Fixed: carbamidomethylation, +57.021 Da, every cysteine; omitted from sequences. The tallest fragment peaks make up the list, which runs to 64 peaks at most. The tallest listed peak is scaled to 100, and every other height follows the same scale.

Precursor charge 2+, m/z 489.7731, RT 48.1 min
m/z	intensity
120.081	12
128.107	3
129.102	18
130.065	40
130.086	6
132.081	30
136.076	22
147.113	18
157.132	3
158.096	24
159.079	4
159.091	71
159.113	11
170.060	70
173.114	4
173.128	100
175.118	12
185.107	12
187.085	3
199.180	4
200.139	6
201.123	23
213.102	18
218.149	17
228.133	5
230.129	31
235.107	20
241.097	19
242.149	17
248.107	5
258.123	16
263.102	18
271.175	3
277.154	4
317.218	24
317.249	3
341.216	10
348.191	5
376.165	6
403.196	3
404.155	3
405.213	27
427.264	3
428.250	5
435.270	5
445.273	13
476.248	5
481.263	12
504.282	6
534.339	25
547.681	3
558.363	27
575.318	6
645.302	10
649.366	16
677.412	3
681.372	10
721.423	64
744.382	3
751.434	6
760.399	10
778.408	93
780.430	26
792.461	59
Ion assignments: y1 at 147.113, y2 at 218.149, y3 at 317.218, y4 at 445.273, y5 at 558.363, y6 at 721.423, y7 at 792.461, b2 at 258.123, y1-H2O at 129.102, y1-NH3 at 130.086, y2-H2O at 200.139, y2-NH3 at 201.123, y4-H2O at 427.264, y4-NH3 at 428.250, b5-NH3 at 645.302, a2 at 230.129, precursor-NH3^2+ at 481.263, int(LQV) at 341.216, int(AYL) at 348.191, int(YLQ) at 405.213, int(AYLQ) at 476.248, int(YLQV) at 504.282, immonium Y at 136.076, immonium W at 159.091
Possible identities:
#1 WAYLQVAK (confidence 99%)
Modified residues: none; Calculated monoisotopic mass: 977.5335 Da; Error: -1.8 ppm; Backbone bonds with an ion: 7 of 7; Species: Homo sapiens; Measured neutral mass: 977.532 Da

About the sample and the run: The sample was sourced from Homo sapiens. Spectra were acquired by HCD fragmentation.